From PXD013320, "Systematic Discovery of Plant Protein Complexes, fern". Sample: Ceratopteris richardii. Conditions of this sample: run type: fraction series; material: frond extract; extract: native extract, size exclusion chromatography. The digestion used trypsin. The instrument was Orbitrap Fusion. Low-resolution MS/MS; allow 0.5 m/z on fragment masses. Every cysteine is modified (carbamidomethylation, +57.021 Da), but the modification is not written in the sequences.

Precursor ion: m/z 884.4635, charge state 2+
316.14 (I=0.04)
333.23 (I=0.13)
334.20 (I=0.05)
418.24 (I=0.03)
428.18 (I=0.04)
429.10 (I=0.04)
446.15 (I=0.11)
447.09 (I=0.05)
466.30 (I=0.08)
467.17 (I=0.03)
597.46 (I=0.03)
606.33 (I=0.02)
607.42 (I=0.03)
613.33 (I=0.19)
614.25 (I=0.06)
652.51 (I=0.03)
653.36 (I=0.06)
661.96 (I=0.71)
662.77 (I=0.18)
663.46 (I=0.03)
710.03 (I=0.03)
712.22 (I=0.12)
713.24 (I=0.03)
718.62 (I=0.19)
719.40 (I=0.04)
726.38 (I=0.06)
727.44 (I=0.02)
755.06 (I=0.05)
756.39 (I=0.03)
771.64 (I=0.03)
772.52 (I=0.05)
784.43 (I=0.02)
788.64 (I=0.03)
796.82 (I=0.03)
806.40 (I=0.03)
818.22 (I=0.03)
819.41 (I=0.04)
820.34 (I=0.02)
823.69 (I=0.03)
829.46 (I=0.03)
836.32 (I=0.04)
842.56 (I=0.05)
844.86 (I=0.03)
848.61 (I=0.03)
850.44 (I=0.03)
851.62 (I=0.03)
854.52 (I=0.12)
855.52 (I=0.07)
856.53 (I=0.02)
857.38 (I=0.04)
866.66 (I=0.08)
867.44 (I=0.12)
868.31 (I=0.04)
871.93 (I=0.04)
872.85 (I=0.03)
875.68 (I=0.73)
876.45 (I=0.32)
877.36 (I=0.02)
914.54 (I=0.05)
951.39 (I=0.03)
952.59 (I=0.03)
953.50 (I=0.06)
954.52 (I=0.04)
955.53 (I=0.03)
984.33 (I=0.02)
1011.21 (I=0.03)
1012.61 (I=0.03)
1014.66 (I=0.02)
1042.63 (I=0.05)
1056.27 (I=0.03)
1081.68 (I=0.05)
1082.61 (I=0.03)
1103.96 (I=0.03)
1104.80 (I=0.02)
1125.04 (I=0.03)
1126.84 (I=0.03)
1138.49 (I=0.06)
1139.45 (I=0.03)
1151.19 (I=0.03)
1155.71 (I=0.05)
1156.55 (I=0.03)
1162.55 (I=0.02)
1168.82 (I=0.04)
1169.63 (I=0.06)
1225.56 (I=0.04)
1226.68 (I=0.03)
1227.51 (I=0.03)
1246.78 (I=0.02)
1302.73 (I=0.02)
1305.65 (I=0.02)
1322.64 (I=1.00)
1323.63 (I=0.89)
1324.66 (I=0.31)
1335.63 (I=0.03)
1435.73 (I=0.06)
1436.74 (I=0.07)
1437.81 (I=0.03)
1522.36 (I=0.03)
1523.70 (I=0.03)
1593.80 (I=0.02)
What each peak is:
1322.64	y12
1323.63	y12 isotope
875.68	precursor-H2O++
661.96	y12++
613.33	y5
718.62	y13++
333.23	b3
854.52	y7
446.15	b4
466.30	y4
855.52	y7 isotope
1436.74	y13 isotope
1138.49	b11-NH3
1435.73	y13
614.25	y5 isotope
726.38	y6
953.50	y8
1155.71	b11
1042.63	b10
914.54	b9
316.14	b3-NH3
428.18	b4-H2O
1225.56	y11
1156.55	b11 isotope
1226.68	y11 isotope
1139.45	b11-NH3 isotope
467.17	y4 isotope
418.24	a4
1593.80	b15
1302.73	b12
727.44	y6 isotope
1305.65	y12-NH3
Candidates, best first:
1. QGFLPGSQVQIFGYAR - near certain, 99%
Calculated monoisotopic mass: 1766.9104 Da
Intensity explained: 62%
Bond coverage: 9 of 15
From protein: Glucose-6-phosphate 1-dehydrogenase (KP509_22G049900, A0A8T2S4Z9)
Protein positions: 57-72
Species: Ceratopteris richardii